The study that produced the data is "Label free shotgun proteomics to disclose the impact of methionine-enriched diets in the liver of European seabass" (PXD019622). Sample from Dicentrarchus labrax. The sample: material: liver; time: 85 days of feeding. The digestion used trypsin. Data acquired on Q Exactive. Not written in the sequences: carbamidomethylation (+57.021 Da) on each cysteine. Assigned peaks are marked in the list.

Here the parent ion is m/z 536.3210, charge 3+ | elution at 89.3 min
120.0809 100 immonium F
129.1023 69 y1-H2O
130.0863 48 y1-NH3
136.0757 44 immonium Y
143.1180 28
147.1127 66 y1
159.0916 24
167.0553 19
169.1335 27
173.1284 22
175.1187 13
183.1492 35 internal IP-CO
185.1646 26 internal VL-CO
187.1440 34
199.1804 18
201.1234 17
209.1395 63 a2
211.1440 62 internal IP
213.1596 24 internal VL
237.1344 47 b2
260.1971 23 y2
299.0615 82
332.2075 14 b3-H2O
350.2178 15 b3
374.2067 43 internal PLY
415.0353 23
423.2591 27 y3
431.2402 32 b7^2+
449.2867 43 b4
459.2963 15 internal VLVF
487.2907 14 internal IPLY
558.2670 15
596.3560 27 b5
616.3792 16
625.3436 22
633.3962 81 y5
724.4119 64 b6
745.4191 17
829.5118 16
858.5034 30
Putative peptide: HVLVFQHIPLYLK (prob. 0.99)
Chemical formula: C80H123N19O16; Monoisotopic mass: 1605.9395 Da; Intensity explained: 70%; Backbone bonds with an ion: 10 of 12; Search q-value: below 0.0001; Protein: Serine/threonine-protein phosphatase CPPED1 (CPPED1, E6ZGN9); Taxon: Dicentrarchus labrax; Stretches of unproven order: H1-V2, P9-L10